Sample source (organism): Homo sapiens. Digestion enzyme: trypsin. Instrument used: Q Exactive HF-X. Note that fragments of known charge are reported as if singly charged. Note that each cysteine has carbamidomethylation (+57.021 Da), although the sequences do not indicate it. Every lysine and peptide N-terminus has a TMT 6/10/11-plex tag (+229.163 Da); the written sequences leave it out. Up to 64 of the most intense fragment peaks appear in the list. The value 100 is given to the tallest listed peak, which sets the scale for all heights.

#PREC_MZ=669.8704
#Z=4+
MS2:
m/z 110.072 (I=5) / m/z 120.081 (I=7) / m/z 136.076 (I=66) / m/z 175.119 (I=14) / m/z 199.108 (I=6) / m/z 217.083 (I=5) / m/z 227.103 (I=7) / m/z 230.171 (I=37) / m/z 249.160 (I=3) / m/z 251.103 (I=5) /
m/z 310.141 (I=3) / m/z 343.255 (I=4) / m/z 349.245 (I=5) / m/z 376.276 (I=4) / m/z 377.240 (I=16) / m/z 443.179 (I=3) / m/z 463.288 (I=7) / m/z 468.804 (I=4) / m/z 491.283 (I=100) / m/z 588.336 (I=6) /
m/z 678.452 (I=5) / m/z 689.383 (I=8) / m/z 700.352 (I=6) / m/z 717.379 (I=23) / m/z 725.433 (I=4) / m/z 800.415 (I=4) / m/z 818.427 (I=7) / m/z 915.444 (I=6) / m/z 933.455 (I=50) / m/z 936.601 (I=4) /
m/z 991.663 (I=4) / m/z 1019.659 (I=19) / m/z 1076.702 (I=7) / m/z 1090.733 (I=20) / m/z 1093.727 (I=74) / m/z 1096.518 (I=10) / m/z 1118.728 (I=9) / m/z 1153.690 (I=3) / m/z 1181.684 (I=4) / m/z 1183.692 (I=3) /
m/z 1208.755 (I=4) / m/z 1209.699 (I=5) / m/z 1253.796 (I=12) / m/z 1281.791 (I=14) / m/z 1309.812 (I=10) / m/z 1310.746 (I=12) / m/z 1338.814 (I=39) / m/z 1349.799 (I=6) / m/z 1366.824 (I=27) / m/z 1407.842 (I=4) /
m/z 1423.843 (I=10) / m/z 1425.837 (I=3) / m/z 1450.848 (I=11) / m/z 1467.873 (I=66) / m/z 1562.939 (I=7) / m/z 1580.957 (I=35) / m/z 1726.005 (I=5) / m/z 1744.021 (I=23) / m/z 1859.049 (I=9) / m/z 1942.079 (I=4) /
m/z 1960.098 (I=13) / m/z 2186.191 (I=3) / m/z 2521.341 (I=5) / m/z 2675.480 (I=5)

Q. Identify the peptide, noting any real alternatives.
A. FNPETDYLTGTDGKKFR (0.99)

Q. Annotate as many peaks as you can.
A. 175.119: y1 +R; 1093.727: y5; 1208.755: y6 +D; 1309.812: y7 +T; 1366.824: y8 +G; 1467.873: y9 +T; 1580.957: y10 +L; 1744.021: y11 +Y; 1859.049: y12 +D; 1960.098: y13 +T; 2186.191: y15 +PE; 377.240: b1 +F; 491.283: b2 +N; 588.336: b3 +P; 717.379: b4 +E; 818.427: b5 +T; 933.455: b6 +D; 1096.518: b7 +Y; 1076.702: y5-NH3; 1349.799: y8-NH3; 1450.848: y9-NH3; 725.433: y9-H2O^2+; 1562.939: y10-H2O; 1726.005: y11-H2O; 1942.079: y13-H2O; 700.352: b4-NH3; 800.415: b5-H2O; 915.444: b6-H2O; 349.245: a1; 463.288: a2; 689.383: a4; 199.108: int. PE-CO; 217.083: int. TD; 227.103: int. PE; 443.179: int. PETD; 120.081: immonium F; 136.076: immonium Y; 230.171: whole tag